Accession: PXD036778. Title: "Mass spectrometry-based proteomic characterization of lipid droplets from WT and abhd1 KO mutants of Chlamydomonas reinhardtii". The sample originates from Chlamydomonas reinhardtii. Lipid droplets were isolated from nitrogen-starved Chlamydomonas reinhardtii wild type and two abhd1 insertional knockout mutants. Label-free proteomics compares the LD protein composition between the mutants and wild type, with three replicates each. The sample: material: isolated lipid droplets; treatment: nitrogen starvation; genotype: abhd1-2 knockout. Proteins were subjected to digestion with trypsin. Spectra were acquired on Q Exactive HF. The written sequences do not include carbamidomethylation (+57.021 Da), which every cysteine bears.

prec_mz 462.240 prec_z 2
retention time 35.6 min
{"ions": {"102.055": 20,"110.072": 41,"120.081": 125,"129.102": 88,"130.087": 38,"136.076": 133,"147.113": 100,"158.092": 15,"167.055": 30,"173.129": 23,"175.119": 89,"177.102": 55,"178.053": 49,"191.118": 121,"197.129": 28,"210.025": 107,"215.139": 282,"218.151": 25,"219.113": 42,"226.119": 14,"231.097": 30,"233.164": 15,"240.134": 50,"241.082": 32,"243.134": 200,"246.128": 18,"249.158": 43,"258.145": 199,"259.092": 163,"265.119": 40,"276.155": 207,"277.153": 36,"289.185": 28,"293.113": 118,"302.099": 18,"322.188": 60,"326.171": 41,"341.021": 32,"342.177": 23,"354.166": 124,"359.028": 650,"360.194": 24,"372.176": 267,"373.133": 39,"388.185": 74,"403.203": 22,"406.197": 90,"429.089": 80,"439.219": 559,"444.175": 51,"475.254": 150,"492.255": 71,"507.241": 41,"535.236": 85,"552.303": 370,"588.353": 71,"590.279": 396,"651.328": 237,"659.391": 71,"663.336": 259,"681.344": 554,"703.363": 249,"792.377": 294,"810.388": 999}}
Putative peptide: IEELYEK
ID confidence: 0.99
Modifications: none; Molecular formula: C42H66N8O15; Calculated mass: 922.4648 Da; Matched intensity: 63%; Backbone bonds with an ion: 6 of 6; Source protein: Betaine lipid synthase (BTA1, Q6DN05); Protein's organism: Chlamydomonas reinhardtii
Peaks accounted for:
102.06,imm E
129.10,y1-H2O
130.09,y1-NH3
136.08,imm Y
147.11,y1
215.14,a2
231.10,internal EE-CO
241.08,internal EE-H2O
243.13,b2
249.16,internal LY-CO
258.15,y2-H2O
259.09,internal EE
265.12,internal YE-CO
276.16,y2
277.15,internal LY
293.11,internal YE
354.17,b3-H2O
372.18,b3
388.19,internal ELY-H2O
406.20,internal ELY
439.22,y3
535.24,internal EELY
552.30,y4
663.34,y5-H2O
681.34,y5
792.38,y6-H2O
810.39,y6